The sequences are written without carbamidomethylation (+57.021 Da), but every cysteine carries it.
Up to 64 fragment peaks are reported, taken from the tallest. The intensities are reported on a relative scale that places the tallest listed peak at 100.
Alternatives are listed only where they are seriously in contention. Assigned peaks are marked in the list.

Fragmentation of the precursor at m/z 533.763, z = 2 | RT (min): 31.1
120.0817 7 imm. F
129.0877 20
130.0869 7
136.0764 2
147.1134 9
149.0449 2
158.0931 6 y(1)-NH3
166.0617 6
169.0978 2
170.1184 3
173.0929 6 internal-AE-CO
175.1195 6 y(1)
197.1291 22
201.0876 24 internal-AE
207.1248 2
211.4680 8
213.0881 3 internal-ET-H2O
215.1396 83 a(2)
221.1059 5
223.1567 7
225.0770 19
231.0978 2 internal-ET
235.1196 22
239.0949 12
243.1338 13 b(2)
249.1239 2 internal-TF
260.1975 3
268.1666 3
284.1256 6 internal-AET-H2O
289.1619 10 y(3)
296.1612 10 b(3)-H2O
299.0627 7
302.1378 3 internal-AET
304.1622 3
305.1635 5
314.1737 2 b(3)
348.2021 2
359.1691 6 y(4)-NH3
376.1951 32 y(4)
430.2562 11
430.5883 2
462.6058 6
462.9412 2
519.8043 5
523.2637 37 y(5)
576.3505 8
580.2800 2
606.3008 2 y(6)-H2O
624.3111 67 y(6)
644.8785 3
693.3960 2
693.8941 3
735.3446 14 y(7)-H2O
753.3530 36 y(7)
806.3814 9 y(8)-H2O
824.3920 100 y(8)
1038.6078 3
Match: EIAETFSGGR
Confidence: confident
PTMs: none; Molecular formula: C45H71N13O17; Theoretical neutral mass: 1065.5091 Da; Bonds covered: 7 of 9; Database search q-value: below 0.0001; From protein: Kinesin (BruAb1_1029, Q57DA5); Species: Brucella abortus; Observed mass: 1065.511 Da; Order taken from the database: E1-I2

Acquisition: Source organism: Brucella abortus. Sample details: strain: 104-M; material: cells. Digestion: trypsin. For these measurements the instrument was Q Exactive.